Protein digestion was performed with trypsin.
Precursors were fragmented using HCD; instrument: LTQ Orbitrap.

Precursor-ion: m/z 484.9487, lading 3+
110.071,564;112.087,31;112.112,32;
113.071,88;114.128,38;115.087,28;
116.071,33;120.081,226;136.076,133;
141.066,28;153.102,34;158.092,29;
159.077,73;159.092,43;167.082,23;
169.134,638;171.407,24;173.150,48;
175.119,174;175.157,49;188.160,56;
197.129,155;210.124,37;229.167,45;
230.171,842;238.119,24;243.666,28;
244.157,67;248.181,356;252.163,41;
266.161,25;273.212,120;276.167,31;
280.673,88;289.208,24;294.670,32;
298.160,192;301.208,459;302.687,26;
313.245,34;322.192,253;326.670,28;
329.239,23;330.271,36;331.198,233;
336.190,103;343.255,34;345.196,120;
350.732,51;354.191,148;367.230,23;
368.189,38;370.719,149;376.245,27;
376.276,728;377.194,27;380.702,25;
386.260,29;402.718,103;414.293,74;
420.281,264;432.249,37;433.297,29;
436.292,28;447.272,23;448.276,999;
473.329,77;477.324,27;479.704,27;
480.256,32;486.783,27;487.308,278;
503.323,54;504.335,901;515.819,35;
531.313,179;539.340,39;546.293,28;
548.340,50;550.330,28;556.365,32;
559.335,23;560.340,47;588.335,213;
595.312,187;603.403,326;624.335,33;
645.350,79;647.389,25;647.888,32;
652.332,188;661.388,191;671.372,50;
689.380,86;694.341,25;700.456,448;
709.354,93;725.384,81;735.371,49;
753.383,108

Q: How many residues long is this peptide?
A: 9 residues long.

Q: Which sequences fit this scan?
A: [TMT6plex]-AFM[Oxidation]GTPVQK[TMT6plex]
Posterior probability: 99%

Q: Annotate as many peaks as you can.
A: {"120.081": "immonium F", "141.066": "int. GT-H2O", "159.077": "int. GT", "169.134": "int. PV-CO", "197.129": "int. PV", "230.171": "whole tag", "244.157": "y2-NH3²⁺", "273.212": "a1", "301.208": "b1", "350.732": "y4²⁺", "376.276": "y1", "420.281": "a2", "448.276": "b2", "487.308": "y2-NH3", "504.335": "y2", "531.313": "b3-CH4SO", "588.335": "b4-CH4SO", "595.312": "b3", "603.403": "y3", "624.335": "a4", "652.332": "b4", "689.380": "b5-CH4SO", "700.456": "y4", "725.384": "a5", "735.371": "b5-H2O", "753.383": "b5"}

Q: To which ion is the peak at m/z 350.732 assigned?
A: The ion y4²⁺ gives the peak at m/z 350.732; it corresponds to the last 4 residues (PVQK), charge 2+.

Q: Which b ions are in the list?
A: b1, b2, b3, b4 and b5.

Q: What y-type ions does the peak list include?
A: y1, y2, y3 and y4.